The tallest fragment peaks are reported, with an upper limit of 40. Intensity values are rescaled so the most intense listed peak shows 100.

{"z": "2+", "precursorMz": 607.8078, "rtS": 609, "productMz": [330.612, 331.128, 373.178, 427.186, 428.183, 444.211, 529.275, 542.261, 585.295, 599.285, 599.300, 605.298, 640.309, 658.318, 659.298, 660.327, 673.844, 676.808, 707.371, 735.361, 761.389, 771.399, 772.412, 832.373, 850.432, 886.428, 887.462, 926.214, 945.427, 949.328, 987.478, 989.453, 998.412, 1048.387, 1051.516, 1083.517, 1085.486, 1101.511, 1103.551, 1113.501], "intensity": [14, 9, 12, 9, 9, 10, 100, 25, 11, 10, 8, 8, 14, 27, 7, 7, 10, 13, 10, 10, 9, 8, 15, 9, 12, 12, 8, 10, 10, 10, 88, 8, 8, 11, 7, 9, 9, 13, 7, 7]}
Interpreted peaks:
529.275 → y4
658.318 → y5
771.399 → y6
886.428 → y7
987.478 → y8
444.211 → b4
640.309 → y5-H2O
1083.517 → y9-H2O
542.261 → y9-H2O++
427.186 → b4-NH3
331.128 → NTD internal
First choice: LNTDLEPEQR
Match probability: 0.99
Competing matches: nothing close
PTMs: none
Chemical formula: C50H83N15O20
Theoretical neutral mass: 1213.5939 Da
Precursor mass error: +5.9 ppm
Intensity explained: 52%
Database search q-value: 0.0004
Observed mass: 1213.601 Da

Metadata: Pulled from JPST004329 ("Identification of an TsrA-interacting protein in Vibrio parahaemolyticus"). Sample conditions: organism: Vibrio parahaemolyticus; strain: RIMD2210633. Enzyme used for proteolysis: trypsin.